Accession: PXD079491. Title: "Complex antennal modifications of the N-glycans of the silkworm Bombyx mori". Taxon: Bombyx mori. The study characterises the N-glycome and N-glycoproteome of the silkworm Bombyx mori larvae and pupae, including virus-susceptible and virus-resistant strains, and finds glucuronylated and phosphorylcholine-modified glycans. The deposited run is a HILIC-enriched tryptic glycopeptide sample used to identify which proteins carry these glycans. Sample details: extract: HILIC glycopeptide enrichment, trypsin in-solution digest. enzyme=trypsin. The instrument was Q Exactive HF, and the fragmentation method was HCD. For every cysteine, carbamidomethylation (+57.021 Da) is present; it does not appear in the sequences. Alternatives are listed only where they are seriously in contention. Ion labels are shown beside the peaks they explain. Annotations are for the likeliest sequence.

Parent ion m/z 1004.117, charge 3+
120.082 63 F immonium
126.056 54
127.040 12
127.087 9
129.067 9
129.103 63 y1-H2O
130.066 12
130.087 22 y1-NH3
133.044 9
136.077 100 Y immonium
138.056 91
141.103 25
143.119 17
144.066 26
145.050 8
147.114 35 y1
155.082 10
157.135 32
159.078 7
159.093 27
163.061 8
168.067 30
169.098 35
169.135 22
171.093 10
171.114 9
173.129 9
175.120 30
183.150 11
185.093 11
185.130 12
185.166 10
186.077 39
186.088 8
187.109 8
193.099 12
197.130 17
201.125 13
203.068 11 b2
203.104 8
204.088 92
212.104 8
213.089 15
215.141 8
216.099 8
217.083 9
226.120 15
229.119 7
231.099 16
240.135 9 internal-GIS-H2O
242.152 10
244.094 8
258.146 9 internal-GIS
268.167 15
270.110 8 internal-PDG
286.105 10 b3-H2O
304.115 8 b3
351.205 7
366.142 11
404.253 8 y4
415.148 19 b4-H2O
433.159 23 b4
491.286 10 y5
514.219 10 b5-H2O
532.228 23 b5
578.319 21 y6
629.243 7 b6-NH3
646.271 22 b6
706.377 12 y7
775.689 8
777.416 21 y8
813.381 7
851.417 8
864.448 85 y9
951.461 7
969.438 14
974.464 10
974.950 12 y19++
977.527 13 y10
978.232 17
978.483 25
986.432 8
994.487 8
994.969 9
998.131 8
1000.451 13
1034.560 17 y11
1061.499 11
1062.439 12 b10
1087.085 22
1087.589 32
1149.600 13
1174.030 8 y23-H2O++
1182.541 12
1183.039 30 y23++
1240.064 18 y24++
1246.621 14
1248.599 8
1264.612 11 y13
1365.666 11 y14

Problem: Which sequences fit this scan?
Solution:
#1 SDTEVNPDGFSFGYETDN(+0.98)GISAQSSGSLK	98%

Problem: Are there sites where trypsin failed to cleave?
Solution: None.